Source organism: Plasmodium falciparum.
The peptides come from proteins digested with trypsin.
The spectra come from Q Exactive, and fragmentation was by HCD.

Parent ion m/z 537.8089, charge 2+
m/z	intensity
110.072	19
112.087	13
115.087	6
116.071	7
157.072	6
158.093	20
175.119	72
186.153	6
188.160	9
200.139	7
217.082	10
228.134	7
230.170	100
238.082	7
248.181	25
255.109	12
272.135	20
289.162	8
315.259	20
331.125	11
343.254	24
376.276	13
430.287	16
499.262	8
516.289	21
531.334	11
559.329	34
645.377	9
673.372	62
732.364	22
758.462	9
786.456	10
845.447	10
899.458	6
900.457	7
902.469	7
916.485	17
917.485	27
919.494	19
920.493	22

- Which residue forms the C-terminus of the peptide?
  R, arginine.

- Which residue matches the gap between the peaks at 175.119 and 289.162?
  Subtraction gives 114.043, which matches the residue mass of asparagine (N) (114.043).

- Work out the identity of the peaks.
    230.17 tag ion
  175.12 y1
  673.37 b4
  559.33 b3
  343.25 b1
  732.36 y6
  516.29 y4
  315.26 a1
  272.14 y2-NH3
  158.09 y1-NH3
  430.29 b2
  112.09 imm R-NH3
  331.13 internal-SEN
  531.33 a3
  786.46 b5
  217.08 internal-SE
  758.46 a5
  645.38 a4
  289.16 y2
  499.26 y4-NH3
  200.14 internal-NL-CO
  228.13 internal-NL

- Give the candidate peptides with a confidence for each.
  [+229.1629]-ISENLNR
Probability: 0.99

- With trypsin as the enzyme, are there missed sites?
  Zero missed sites.

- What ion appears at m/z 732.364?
  What appears at m/z 732.364 is y6, namely the last 6 residues (SENLNR), charge 1+.

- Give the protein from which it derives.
  Merozoite surface protein MSA180 (PF3D7_1014100, Q8IJQ4), residues 1341 to 1347.